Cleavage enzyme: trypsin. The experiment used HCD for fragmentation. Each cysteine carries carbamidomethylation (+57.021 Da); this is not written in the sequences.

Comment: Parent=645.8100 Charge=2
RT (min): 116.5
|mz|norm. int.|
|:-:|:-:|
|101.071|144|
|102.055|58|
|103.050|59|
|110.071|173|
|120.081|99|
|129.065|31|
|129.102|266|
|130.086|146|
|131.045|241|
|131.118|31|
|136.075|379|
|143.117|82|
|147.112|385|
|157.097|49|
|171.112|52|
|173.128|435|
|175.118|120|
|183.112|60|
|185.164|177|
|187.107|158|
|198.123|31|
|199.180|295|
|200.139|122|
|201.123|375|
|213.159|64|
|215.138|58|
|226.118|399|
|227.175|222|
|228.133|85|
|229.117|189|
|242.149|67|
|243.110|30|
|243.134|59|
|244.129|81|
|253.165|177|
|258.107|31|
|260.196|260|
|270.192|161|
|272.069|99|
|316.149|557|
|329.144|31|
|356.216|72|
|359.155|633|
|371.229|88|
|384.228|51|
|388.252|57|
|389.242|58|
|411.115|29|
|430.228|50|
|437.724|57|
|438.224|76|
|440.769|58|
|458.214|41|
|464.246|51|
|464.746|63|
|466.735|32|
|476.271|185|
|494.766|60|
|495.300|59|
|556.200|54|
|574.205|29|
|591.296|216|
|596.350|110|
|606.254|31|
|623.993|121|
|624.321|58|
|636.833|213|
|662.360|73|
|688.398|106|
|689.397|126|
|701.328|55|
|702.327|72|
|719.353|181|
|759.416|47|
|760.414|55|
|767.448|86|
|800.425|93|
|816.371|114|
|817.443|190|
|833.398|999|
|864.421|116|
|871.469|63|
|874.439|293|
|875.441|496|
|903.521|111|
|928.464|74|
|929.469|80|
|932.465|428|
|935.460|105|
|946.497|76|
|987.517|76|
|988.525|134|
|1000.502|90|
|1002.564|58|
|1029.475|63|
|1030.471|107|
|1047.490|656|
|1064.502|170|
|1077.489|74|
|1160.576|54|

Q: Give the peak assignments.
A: 147.112 [y1 +K], 260.196 [y2 +L], 389.242 [y3 +E], 476.271 [y4 +S], 591.296 [y5 +D], 719.353 [y6 +Q], 833.398 [y7 +N], 932.465 [y8 +V], 466.735 [y8(2+)], 1047.490 [y9 +D], 1160.576 [y10 +L], 131.045 [b1 +[Carbamyl]-S], 244.129 [b2 +L], 359.155 [b3 +D], 129.102 [y1-18], 130.086 [y1-17], 371.229 [y3-18], 702.327 [y6-17], 816.371 [y7-17], 1029.475 [y9-18], 1030.471 [y9-17], 226.118 [b2-18], 103.050 [a1], 329.144 [DVN internal], 101.071 [Imm-Q], 102.055 [Imm-E]

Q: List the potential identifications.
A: [Carbamyl]-SLDVNQDSELK
Conf.: very strong, 99%